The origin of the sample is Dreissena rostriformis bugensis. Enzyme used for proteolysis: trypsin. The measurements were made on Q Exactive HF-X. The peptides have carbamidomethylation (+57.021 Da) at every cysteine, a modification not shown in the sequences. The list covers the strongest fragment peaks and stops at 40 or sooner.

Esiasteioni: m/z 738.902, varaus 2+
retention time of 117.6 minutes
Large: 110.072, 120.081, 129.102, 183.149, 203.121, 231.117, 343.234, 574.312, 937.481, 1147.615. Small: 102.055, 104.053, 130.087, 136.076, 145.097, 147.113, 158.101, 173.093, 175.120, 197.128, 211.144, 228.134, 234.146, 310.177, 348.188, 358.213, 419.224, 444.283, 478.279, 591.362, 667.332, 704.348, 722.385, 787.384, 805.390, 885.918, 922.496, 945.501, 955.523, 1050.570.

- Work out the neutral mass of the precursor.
  1475.789 Da, i.e. (m/z − 1.00728) × 2.

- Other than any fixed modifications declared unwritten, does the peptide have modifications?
  No, nothing to report.

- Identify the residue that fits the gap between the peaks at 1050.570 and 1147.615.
  The gap amounts to 97.045; the matching residue is proline (P) at residue mass 97.053.

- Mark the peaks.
  231.117 b2, 203.121 a2, 1147.615 y10, 129.102 y1-H2O, 937.481 y8, 183.149 internal PL-CO, 574.312 y10 2+, 343.234 y3, 147.113 y1, 1050.570 y9, 211.144 internal PL, 136.076 Imm-Y, 130.087 y1-NH3, 444.283 y4, 197.128 internal VP, 104.053 Imm-M, 704.348 internal PLGCLY

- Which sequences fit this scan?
  #1 MVVPLGCLYTPVK (almost certain)
Likely interfering peptide: KGPFLNVLNGIHSLGFVANSK (3+, m/z 738.08): 234.146 y2, 348.188 y3, 419.224 y4, 722.385 y7, 922.496 y9